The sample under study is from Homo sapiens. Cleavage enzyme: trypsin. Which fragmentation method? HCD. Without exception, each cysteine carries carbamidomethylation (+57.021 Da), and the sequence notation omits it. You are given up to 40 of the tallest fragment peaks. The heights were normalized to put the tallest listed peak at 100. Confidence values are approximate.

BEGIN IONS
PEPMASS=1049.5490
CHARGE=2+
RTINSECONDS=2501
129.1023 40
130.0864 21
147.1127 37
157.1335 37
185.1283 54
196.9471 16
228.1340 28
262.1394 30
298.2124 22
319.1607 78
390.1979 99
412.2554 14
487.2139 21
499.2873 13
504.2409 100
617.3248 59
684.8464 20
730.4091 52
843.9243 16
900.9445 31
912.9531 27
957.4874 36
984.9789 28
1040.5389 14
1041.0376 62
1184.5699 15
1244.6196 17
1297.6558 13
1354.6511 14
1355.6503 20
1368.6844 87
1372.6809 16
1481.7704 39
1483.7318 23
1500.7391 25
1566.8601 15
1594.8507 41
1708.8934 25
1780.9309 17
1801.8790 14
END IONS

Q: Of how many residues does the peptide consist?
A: Its length is 19 residues.

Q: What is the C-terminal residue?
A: Residue: lysine (K).

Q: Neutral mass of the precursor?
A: From (m/z − 1.00728) × 2 we get 2097.083 Da.

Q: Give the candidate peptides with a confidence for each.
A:
#1 ALINSVQQNREDILNAGDK - 99%

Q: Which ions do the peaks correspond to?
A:
147.1127: y1
262.1394: y2
319.1607: y3
390.1979: y4
504.2409: y5
617.3248: y6
730.4091: y7
1244.6196: y11
1372.6809: y12
1500.7391: y13
843.9243: y15²⁺
900.9445: y16²⁺
957.4874: y17²⁺
185.1283: b2
298.2124: b3
412.2554: b4
499.2873: b5
1368.6844: b12
684.8464: b12²⁺
1481.7704: b13
1594.8507: b14
1708.8934: b15
129.1023: y1-H2O
130.0864: y1-NH3
487.2139: y5-NH3
1355.6503: y12-NH3
157.1335: a2
1566.8601: a14
1040.5389: parent-H2O²⁺
1041.0376: parent-NH3²⁺
228.1340: internal-IN

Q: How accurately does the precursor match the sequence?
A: The calculated m/z comes out at 1049.5480, for an error of +1.0 ppm.

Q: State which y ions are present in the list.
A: y1, y2, y3, y4, y5, y6, y7, y11, y12, y13, y15, y16 and y17.

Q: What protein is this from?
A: Non-structural maintenance of chromosomes element 4 homolog A (NSMCE4A, Q9NXX6), residues 91 to 109.

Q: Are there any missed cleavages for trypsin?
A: 1 altogether: after R10.